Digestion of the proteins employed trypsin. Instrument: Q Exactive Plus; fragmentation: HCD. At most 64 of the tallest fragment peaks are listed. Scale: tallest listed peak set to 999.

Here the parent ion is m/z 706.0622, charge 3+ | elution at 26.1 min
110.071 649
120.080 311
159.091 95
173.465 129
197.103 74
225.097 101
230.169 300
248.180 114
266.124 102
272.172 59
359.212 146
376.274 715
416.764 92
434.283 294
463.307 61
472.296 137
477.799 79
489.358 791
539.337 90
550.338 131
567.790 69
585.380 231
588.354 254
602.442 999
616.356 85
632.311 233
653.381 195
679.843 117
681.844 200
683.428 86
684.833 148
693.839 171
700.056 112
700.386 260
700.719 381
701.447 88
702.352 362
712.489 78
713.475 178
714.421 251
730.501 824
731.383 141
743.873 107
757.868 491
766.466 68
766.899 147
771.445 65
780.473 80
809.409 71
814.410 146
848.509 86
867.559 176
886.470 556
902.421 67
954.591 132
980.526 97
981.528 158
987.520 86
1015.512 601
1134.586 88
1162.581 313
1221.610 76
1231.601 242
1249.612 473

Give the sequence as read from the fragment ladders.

Converting the precursor at m/z 706.0622 (3+) to neutral mass gives 2115.165 Da.

Start at 19.018 (water plus a proton) and follow the y series from the C-terminus:
y1 376.274: +357.256 = K(+229.16)
y2 489.358: +113.084 = L/I
y3 602.442: +113.084 = L/I
y4 730.501: +128.059 = Q
y5 867.559: +137.058 = H
y6 954.591: +87.032 = S
Delta (MH+ - last y): 1161.58 = residues left unassigned

In the b series, reading runs from the N-terminus and begins at a proton (1.007):
b1 359.212: +358.205 = E with the terminal +229.16
b2 472.296: +113.084 = L/I
b3 585.380: +113.084 = L/I
b4 714.421: +129.041 = E
b5 771.445: +57.024 = G
b6 886.470: +115.025 = D
b7 1015.512: +129.042 = E
b8 1162.581: +147.069 = F
b9 1249.612: +87.031 = S

For the matched peptide, [+229.1629]-EILEGDEFSHQLLK[+229.1629], the calculated mass is 2115.162 Da. The steps do not tell L from I, so the letters chosen there are not shown by the ladders.

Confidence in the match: 99%
Ions assigned:
* 110.071 = immonium H
* 120.080 = immonium F
* 197.103 = SH-CO internal
* 225.097 = SH internal
* 230.169 = whole tag
* 266.124 = HQ internal
* 359.212 = b(1)
* 376.274 = y(1)
* 434.283 = y(5)++
* 472.296 = b(2)
* 477.799 = y(6)++
* 489.358 = y(2)
* 585.380 = b(3)
* 602.442 = y(3)
* 684.833 = b(10)-H2O++
* 693.839 = b(10)++
* 700.056 = prec-H2O+++
* 700.386 = prec-NH3+++
* 700.719 = prec-NH3+++ isotope
* 712.489 = y(4)-H2O
* 713.475 = y(4)-NH3
* 714.421 = b(4)
* 730.501 = y(4)
* 757.868 = b(11)++
* 771.445 = b(5)
* 814.410 = b(12)++
* 867.559 = y(5)
* 886.470 = b(6)
* 954.591 = y(6)
* 987.520 = a(7)
* 1015.512 = b(7)
* 1134.586 = a(8)
* 1162.581 = b(8)
* 1221.610 = a(9)
* 1231.601 = b(9)-H2O
* 1249.612 = b(9)